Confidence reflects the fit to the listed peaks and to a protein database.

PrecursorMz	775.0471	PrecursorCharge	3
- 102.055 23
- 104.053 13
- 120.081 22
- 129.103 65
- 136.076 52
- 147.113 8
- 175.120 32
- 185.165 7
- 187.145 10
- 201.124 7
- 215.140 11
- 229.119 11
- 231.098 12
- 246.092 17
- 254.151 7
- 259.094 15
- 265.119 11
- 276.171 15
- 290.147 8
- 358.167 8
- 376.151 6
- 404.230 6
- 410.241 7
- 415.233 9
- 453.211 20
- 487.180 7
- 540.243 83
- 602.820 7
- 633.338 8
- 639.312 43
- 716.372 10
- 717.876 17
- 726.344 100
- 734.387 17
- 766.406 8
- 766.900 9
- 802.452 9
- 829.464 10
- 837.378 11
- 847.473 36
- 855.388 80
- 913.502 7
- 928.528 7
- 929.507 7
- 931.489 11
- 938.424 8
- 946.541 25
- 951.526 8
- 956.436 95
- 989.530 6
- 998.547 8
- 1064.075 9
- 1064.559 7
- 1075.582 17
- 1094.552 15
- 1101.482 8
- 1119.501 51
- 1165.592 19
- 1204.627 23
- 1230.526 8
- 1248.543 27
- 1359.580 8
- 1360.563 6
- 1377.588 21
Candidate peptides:
1. FKQGTATLVEEYTESVSYDR (very high)
Modifications: none | Mass error: +7.7 ppm | Cleavages seen: 16 of 19 | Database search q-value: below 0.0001 | Protein match: Argininosuccinate lyase (argH, Q72D36) | Residues: 11-30 | Taxon: Nitratidesulfovibrio vulgaris | Precursor neutral mass: 2322.119 Da | Residues the ladder does not order: F1-K2, G4-A6
Ions assigned: {"102.055": "immonium E", "120.081": "immonium F", "136.076": "immonium Y", "175.120": "y1", "187.145": "internal-TL-CO", "201.124": "internal-VE-CO", "215.140": "internal-TL", "229.119": "internal-VE", "231.098": "internal-TE", "259.094": "internal-EE", "265.119": "internal-YT", "276.171": "b2", "290.147": "y2", "404.230": "b3", "415.233": "b8-H2O++", "453.211": "y3", "540.243": "y4", "602.820": "b11++", "633.338": "b6", "639.312": "y5", "716.372": "b7-H2O", "726.344": "y6", "734.387": "b7", "829.464": "b8-H2O", "837.378": "y7-H2O", "847.473": "b8", "855.388": "y7", "928.528": "b9-H2O", "929.507": "b9-NH3", "938.424": "y8-H2O", "946.541": "b9", "956.436": "y8", "1075.582": "b10", "1101.482": "y9-H2O", "1119.501": "y9", "1204.627": "b11", "1230.526": "y10-H2O", "1248.543": "y10", "1359.580": "y11-H2O", "1360.563": "y11-NH3", "1377.588": "y11"}

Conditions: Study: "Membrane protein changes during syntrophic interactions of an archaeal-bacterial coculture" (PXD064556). The study covers Nitratidesulfovibrio vulgaris str. Hildenborough and Methanococcus maripaludis S2. The sample: material: whole cells; medium: CCMA medium, anaerobic, 37 °C; time: stationary phase. enzyme=trypsin. The fragmentation method was HCD, and the measurements were made on Orbitrap Exploris 480.